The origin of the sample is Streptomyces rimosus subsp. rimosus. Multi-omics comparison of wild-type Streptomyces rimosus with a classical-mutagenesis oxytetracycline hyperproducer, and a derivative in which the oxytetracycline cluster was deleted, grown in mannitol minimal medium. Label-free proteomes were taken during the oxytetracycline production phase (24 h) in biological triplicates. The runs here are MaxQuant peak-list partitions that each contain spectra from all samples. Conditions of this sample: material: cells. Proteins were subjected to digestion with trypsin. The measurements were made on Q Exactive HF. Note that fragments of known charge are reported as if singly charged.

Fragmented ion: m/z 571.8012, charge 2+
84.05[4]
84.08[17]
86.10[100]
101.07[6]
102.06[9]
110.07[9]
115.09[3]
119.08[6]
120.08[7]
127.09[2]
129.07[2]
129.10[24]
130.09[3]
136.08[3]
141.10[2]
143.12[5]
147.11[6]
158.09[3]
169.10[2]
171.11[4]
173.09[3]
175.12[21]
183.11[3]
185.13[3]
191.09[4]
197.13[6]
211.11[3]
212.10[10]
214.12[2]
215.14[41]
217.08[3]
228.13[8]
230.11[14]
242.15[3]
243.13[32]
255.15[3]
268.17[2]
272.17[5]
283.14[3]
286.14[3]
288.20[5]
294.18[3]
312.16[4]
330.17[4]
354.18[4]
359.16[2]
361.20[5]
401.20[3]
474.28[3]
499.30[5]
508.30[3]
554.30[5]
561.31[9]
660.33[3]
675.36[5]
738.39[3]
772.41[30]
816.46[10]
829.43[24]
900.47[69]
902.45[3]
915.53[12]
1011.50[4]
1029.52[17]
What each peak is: 175.12 (y1+), 361.20 (y2+), 474.28 (y3+), 561.31 (y4+), 675.36 (y5+), 772.41 (y6+), 829.43 (y7+), 900.47 (y8+), 1029.52 (y9+), 243.13 (b2+), 158.09 (y1-NH3+), 1011.50 (y9-H2O+), 215.14 (a2+), 101.07 (int AG-CO), 129.07 (int AG), 212.10 (int PN), 84.05 (imm. E-H2O), 86.10 (imm. L/I), 102.06 (imm. E)
Interpretation: IEAGPNSIWR [firm, 99%]
Modifications: none
Monoisotopic mass: 1141.5880 Da
Precursor error: -0.1 ppm
Matched intensity: 63%
Bond coverage: 9 of 9
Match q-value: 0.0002
Source protein: Threonine synthase (thrC3, A0ABY3Z0Q9)
Organism: Streptomyces rimosus
Residues whose order the peaks leave open: none